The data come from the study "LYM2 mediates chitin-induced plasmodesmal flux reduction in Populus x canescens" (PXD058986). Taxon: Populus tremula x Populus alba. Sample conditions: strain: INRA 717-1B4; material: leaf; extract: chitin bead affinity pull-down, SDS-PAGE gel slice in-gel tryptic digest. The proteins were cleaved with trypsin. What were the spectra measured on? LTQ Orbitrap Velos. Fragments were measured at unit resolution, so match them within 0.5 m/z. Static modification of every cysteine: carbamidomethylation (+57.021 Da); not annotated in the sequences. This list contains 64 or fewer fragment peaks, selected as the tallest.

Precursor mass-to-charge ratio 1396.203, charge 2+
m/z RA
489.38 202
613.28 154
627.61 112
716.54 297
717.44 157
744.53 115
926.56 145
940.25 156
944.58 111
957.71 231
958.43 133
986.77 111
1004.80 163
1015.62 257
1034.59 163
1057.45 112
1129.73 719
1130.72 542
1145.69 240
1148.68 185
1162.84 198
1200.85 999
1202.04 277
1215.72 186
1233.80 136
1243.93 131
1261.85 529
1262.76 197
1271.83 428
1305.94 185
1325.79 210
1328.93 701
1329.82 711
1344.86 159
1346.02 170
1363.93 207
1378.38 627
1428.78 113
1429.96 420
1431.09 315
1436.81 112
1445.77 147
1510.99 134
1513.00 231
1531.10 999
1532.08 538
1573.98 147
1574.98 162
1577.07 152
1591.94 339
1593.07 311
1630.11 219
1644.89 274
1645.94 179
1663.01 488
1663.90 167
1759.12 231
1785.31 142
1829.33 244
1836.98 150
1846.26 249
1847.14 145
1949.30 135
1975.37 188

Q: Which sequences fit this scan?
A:
1. AAEEVIFGESEVTTGAAGDLQQVTGLAK	0.99

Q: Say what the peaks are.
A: 1200.85 -> y_12; 1531.10 -> y_16; 1129.73 -> y_11; 1329.82 -> y_14 isotope; 1328.93 -> y_14; 1130.72 -> y_11 isotope; 1532.08 -> y_16 isotope; 1261.85 -> b_12; 1663.01 -> b_17; 1271.83 -> y_13; 1429.96 -> y_15; 1591.94 -> b_16; 1431.09 -> y_15 isotope; 1593.07 -> b_16 isotope; 716.54 -> y_7; 1202.04 -> y_12 isotope; 1644.89 -> b_17-H2O; 1015.62 -> b_10-H2O; 1846.26 -> y_19; 1145.69 -> b_11-NH3; 1513.00 -> y_16-H2O; 957.71 -> y_9; 1759.12 -> y_18; 1630.11 -> y_17; 489.38 -> y_5; 1162.84 -> b_11; 1262.76 -> b_12 isotope; 1645.94 -> b_17-H2O isotope; 1663.90 -> b_17 isotope; 1344.86 -> b_13-H2O; 717.44 -> y_7 isotope; 1573.98 -> b_16-H2O; 1445.77 -> b_14-H2O; 1847.14 -> y_19 isotope; 1233.80 -> a_12